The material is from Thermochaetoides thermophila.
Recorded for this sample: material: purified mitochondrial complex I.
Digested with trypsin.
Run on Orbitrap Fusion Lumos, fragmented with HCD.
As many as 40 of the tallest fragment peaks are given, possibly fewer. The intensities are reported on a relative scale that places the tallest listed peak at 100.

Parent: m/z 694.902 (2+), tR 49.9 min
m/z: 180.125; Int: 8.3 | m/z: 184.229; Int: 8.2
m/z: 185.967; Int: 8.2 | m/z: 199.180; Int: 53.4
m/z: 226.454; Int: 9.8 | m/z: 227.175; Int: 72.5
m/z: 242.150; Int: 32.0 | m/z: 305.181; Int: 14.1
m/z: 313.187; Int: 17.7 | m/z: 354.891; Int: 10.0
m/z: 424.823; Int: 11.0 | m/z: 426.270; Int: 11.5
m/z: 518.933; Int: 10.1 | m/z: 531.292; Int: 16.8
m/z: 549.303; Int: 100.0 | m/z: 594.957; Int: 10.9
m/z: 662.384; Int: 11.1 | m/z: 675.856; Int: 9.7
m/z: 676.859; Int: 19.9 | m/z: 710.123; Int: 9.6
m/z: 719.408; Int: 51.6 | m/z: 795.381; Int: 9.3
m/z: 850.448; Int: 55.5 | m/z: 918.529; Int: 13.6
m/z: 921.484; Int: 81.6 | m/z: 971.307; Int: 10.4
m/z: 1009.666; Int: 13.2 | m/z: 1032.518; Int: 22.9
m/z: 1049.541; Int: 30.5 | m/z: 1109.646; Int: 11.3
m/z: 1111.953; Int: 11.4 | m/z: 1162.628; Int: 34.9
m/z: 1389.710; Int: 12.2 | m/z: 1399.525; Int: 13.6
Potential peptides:
- LLLQAMGLPFTGK (prob. 0.99)
Mods: none
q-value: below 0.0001
Organism: Chaetomium thermophilum
Neutral mass: 1387.789 Da
Interpreted peaks: {"y3+": 305.181, "y5+": 549.303, "y6+": 662.384, "y7+": 719.408, "y8+": 850.448, "y9+": 921.484, "y10+": 1049.541, "y11+": 1162.628, "b2+": 227.175, "y5-H2O+": 531.292, "y10-NH3+": 1032.518, "a2+": 199.180, "int(LQ)": 242.150, "int(LQA)": 313.187, "int(LLQA)": 426.270}